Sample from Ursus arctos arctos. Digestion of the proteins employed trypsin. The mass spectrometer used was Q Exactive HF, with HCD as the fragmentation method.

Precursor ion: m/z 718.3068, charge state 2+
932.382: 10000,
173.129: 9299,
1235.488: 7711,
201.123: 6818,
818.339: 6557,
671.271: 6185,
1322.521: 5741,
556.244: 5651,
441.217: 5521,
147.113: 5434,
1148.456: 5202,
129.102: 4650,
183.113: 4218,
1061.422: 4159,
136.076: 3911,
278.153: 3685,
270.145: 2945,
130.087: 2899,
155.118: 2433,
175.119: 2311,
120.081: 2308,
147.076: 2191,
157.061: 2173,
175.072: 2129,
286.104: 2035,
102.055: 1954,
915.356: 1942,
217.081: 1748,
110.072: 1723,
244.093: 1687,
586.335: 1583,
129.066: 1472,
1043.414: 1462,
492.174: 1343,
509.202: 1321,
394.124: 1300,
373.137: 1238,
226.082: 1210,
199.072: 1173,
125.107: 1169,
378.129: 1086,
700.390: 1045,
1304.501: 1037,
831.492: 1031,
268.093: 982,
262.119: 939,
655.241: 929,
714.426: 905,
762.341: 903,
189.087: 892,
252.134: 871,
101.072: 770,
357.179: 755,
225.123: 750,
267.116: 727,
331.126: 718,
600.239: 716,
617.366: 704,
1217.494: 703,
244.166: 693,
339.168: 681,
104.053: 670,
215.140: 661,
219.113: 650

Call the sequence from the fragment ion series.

Precursor (2+) at m/z 718.3068: neutral mass 1434.599 Da.

Here is the y series, read from the C-terminus and starting from water plus a proton (19.018):
y1 147.113: +128.095 = K
y2 278.153: +131.040 = M
y3 441.217: +163.064 = Y
y4 556.244: +115.027 = D
y5 671.271: +115.027 = D
y6 818.339: +147.068 = F
y7 932.382: +114.043 = N
y8 1061.422: +129.040 = E
y9 1148.456: +87.034 = S
y10 1235.488: +87.032 = S
y11 1322.521: +87.033 = S
Gap from the last y ion to MH+: 113.09 = L/I

The assignment is LSSSENFDDYMK, and calculation gives its mass as 1434.597 Da. Caveat: nothing in these steps tells L from I.

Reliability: almost certain, 99%
Peak labels:
ion	m/z
y1+	147.11
y2+	278.15
y3+	441.22
y4+	556.24
y5+	671.27
y6+	818.34
y7+	932.38
y8+	1061.42
y9+	1148.46
y10+	1235.49
y11+	1322.52
b2+	201.12
y1-H2O+	129.10
y1-NH3+	130.09
y7-NH3+	915.36
y8-H2O+	1043.41
y11-H2O+	1304.50
b2-H2O+	183.11
b3-H2O+	270.15
b4-H2O+	357.18
a2+	173.13
internal SS-CO	147.08
internal SS-H2O	157.06
internal SS	175.07
internal SE-CO	189.09
internal SE-H2O	199.07
internal SE	217.08
internal EN-H2O	226.08
internal EN	244.09
internal NF	262.12
internal SEN	331.13
internal FDD	378.13
internal DDY	394.12
internal NFDD	492.17
imm(E)	102.06
imm(M)	104.05
imm(F)	120.08
imm(Y)	136.08